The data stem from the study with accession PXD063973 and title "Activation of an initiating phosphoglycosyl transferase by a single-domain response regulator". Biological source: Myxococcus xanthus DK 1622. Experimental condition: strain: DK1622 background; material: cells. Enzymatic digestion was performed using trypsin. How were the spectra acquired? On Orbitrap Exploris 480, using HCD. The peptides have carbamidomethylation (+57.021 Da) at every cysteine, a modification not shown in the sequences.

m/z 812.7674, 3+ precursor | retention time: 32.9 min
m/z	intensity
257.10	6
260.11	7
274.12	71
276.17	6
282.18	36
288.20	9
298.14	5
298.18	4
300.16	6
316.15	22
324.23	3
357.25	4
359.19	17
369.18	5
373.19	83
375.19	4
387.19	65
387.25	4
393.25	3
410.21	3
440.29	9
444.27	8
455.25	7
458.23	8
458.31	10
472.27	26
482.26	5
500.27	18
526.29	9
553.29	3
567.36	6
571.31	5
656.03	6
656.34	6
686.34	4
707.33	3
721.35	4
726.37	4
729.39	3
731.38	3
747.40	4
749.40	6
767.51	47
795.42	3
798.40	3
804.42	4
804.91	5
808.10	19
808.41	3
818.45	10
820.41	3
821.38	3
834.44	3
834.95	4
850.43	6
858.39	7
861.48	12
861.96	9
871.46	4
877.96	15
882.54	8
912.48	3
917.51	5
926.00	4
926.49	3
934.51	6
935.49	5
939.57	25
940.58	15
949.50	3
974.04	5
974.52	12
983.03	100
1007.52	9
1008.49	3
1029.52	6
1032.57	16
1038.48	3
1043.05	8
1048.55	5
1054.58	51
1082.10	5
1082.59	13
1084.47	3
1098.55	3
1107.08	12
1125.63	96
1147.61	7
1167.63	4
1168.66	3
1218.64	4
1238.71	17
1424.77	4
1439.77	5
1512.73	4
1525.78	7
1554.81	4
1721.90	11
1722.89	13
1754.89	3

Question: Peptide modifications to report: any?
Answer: Negative.

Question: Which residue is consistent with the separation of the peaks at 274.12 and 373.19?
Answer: Taking the difference yields 99.07, in agreement with valine (V), residue mass 99.07.

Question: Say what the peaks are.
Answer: 440.29 is y4, 747.40 is y7, 818.45 is y8, 917.51 is y9, 1054.58 is y10, 1439.77 is y14, 1554.81 is y15, 834.44 is y16++, 1754.89 is y17, 877.96 is y17++, 934.51 is y18++, 983.03 is y19++, 1032.57 is y20++, 1082.10 is y21++, 274.12 is b2, 373.19 is b3, 729.39 is y7-H2O, 926.00 is y18-NH3++, 974.04 is y19-H2O++, 974.52 is y19-NH3++, 298.18 is internal PLS, 526.29 is internal PLSLD

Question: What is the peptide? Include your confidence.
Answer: LCVVPLSLDGNTLHVASGYPVPK
Estimated confidence: almost certain, 99%
Could also be: none in contention
Another precursor seems to contribute: LSDAIADGDPIVAVIR, charge 2, m/z 812.95; its peaks: 288.20 is y2, 316.15 is b3, 387.19 is b4, 458.31 is y4, 500.27 is b5, 571.31 is b6, 686.34 is b7, 767.51 is y7, 858.39 is b9, 882.54 is y8, 939.57 is y9, 1125.63 is y11, 1238.71 is y12, 1424.77 is y14